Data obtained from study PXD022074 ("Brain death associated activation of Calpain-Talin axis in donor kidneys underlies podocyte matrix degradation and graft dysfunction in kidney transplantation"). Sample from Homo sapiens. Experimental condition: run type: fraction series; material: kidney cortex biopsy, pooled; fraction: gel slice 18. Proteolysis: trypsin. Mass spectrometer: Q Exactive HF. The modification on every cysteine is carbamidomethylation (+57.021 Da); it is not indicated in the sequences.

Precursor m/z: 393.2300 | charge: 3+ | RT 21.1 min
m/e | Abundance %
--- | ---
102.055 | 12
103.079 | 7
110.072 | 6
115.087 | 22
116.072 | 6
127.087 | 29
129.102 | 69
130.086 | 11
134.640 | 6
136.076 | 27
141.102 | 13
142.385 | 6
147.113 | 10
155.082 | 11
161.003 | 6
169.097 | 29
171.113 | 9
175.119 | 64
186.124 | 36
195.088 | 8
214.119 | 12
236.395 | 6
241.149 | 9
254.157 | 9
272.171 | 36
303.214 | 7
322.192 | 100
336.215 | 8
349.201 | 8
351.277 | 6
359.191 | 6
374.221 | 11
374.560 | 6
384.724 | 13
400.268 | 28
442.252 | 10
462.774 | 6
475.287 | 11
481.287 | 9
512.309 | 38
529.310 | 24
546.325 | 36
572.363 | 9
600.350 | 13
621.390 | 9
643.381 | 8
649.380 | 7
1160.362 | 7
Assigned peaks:
ion	m/z
immonium E	102.055
a2	127.087
b2	155.082
y1	175.119
b5^2	241.149
y2	272.171
y6^2	349.201
y7^2	384.724
y3	400.268
y8^2	462.774
b5	481.287
y9^2	512.309
y4	529.310
y5	600.350
b7	649.380
Likeliest peptide: GPVRAPAEKPR
Reliability: confident, 99%
Competing matches: -
Mass error: -3.9 ppm | Matched intensity: 36% | Backbone bonds with an ion: 9 of 10 | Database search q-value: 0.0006 | Protein match: GTP cyclohydrolase 1 (GCH1, P30793) | Species: Homo sapiens | Measured neutral mass: 1176.668 Da | Order taken from the database: G1-P2